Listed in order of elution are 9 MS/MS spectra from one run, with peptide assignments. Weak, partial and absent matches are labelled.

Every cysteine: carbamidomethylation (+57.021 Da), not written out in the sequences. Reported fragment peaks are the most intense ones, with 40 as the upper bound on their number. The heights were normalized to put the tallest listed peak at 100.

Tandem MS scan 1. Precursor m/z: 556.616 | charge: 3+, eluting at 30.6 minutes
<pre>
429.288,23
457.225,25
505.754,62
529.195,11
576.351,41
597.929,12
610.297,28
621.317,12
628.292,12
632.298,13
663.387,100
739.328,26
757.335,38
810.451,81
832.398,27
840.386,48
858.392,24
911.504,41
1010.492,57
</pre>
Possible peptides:
#1 PTIDGGSETFSFKPGK, 0.90
From protein: Oxygen-evolving enhancer protein 1-1, chloroplastic (PSBO1, P23321)
Residues: 115-130
Species: Arabidopsis thaliana
Labelled peaks: 429.288 y4, 576.351 y5, 610.297 b7-18, 621.317 y12^2+, 628.292 b7, 663.387 y6, 739.328 b8-18, 757.335 b8, 810.451 y7, 840.386 b9-18, 858.392 b9, 911.504 y8

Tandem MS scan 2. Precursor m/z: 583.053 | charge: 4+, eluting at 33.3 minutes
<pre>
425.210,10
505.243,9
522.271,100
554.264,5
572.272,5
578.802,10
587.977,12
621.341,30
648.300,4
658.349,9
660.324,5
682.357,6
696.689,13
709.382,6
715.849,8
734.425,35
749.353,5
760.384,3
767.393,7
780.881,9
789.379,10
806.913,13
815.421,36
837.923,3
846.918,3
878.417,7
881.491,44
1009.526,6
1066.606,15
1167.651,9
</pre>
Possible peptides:
#1 QLDASGKP(+15.99)DSFTGKFLVPSYR, 0.50
#2 other, 0.50
Labelled peaks: 505.243 y4-17, 522.271 y4, 554.264 b6-18, 572.272 b6, 578.802 prec-17^4+, 621.341 y5, 658.349 y18^3+, 682.357 b7-18, 696.689 y19^3+, 715.849 b14-18^2+, 734.425 y6, 789.379 b15-18^2+, 806.913 y14-17^2+, 815.421 y14^2+, 881.491 y7, 1066.606 y9, 1167.651 y10

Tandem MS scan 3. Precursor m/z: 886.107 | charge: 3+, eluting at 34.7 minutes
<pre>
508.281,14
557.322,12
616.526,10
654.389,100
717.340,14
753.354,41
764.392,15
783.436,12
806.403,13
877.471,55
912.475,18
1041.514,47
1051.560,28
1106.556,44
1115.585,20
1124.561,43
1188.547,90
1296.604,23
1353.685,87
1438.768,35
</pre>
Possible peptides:
#1 TTIREYLSSTGSGIM(+15.99)EEEPPEALK isolated at M+2, 0.90
Labelled peaks: 508.281 internal PPEAL, 557.322 y5, 654.389 y6, 764.392 b6, 783.436 y7, 877.471 b7, 912.475 y8, 1041.514 y9, 1051.560 b9, 1124.561 y10-64, 1188.547 y10, 1353.685 b13

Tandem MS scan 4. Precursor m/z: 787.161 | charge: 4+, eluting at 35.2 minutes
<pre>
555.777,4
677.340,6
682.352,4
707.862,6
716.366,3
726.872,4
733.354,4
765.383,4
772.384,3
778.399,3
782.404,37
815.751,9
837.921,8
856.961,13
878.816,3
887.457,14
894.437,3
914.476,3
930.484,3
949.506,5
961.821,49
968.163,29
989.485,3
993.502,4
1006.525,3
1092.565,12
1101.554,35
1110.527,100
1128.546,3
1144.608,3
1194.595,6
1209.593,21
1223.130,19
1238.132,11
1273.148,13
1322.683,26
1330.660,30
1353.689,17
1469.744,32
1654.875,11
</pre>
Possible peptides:
#1 QLDASGKPDSFTGKFLVPSYRGSSFLDPK isolated at M+1, 0.60
#2 other, 0.40
Labelled peaks: 677.340 y12^2+, 682.352 b7-18, 707.862 b14-18^2+, 726.872 y13^2+, 782.404 prec-18^4+, 815.751 y22^3+, 837.921 b16-18^2+, 856.961 y15^2+, 887.457 b17-18^2+, 894.437 b9-18, 949.506 y17^2+, 989.485 y9-17, 1006.525 y9, 1128.546 b11-18, 1223.130 y22^2+, 1353.689 y12

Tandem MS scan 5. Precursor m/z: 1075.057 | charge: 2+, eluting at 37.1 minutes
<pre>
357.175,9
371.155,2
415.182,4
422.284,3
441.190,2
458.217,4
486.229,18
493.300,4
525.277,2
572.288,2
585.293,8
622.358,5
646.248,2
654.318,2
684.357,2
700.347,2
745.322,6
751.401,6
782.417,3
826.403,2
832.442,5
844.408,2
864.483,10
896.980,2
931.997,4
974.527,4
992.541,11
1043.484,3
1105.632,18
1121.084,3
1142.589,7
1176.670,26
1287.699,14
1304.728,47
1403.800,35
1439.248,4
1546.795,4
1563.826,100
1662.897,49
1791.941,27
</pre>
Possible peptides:
#1 ADVAEVCVQALQLEEAKFK isolated at M+1, 0.99
Labelled peaks: 357.175 b4, 415.182 internal DVAE, 422.284 y3, 486.229 b5, 585.293 b6, 622.358 y5, 745.322 b7, 751.401 y6, 782.417 y13^2+, 864.483 y7, 931.997 y16^2+, 974.527 y8-18, 992.541 y8, 1043.484 b10, 1105.632 y9, 1176.670 y10, 1287.699 y11-17, 1304.728 y11, 1403.800 y12, 1546.795 y13-17, 1563.826 y13, 1662.897 y14, 1791.941 y15

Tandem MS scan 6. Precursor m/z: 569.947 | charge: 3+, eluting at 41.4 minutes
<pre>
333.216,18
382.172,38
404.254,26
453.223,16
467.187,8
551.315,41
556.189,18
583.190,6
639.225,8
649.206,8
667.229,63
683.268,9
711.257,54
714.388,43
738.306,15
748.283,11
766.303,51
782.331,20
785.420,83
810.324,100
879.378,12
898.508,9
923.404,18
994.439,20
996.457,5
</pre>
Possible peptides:
#1 GLGDTDQVLAYFAVSK, carrying an aluminium ion in place of three protons (+23.958 Da) at an undetermined site, 0.90
Labelled peaks: 333.216 y3, 404.254 y4, 551.315 y5, 583.190 b6, 711.257 b7, 714.388 y6, 782.331 a8, 785.420 y7, 810.324 b8, 898.508 y8, 923.404 b9, 994.439 b10

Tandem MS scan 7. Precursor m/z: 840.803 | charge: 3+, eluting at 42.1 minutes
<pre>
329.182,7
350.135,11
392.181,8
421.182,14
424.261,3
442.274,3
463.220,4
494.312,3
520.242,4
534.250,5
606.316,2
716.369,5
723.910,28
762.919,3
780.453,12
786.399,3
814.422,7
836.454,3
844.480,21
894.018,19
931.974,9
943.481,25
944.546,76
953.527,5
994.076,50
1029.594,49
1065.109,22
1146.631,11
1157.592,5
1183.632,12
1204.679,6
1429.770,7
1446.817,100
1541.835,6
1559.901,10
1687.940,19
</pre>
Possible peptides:
#1 IDYAAVTVQLPGGERVPFLFTVK, 0.90
Labelled peaks: 329.182 internal TVQ, 350.135 internal DYA, 392.181 b3, 463.220 b4, 534.250 b5, 716.369 b7-18, 723.910 y13^2+, 780.453 y14^2+, 844.480 y15^2+, 894.018 y16^2+, 943.481 b9-18, 944.546 y17^2+, 994.076 y18^2+, 1029.594 y19^2+, 1065.109 y20^2+, 1146.631 y21^2+, 1429.770 y13-17, 1446.817 y13, 1559.901 y14, 1687.940 y15

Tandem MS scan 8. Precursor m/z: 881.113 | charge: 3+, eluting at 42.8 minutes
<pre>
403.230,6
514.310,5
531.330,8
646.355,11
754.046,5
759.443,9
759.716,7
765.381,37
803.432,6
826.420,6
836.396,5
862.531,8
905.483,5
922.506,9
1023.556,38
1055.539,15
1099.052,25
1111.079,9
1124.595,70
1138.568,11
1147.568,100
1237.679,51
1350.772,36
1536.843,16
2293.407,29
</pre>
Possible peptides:
#1 FSLPSDNTQS(+27.99)WLLTTYLDKDLR, 0.60
#2 FSLPSDNT(+27.99)QSWLLTTYLDKDLR, 0.25
#3 other, 0.15
Labelled peaks, taking the likeliest candidate: 403.230 y3, 514.310 y4-17, 531.330 y4, 646.355 y5, 759.443 y6, 905.483 y7-17, 922.506 y7, 1023.556 y8, 1055.539 y17^2+, 1099.052 y18^2+, 1124.595 y9, 1138.568 y19-18^2+, 1147.568 y19^2+, 1237.679 y10, 1350.772 y11, 1536.843 y12

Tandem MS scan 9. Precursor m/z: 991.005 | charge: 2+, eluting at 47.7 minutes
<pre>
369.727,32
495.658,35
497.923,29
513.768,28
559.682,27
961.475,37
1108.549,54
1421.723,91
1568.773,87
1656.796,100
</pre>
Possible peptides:
#1 NPLSFEALFENALLMDR isolated at M+1, 0.90
Labelled peaks: 961.475 y8, 1108.549 y9, 1421.723 y12, 1568.773 y13

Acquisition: Derived from Arabidopsis thaliana. Thylakoids pelleted from leaf homogenate; plastoglobules released by sonication and floated on sucrose, lyophilized; SDS-PAGE, lanes cut into 7 or 9 slices, in-gel trypsin digestion; label-free nano-LC-MS/MS on Q Exactive. Digestion protease: trypsin. MS instrument: Q Exactive.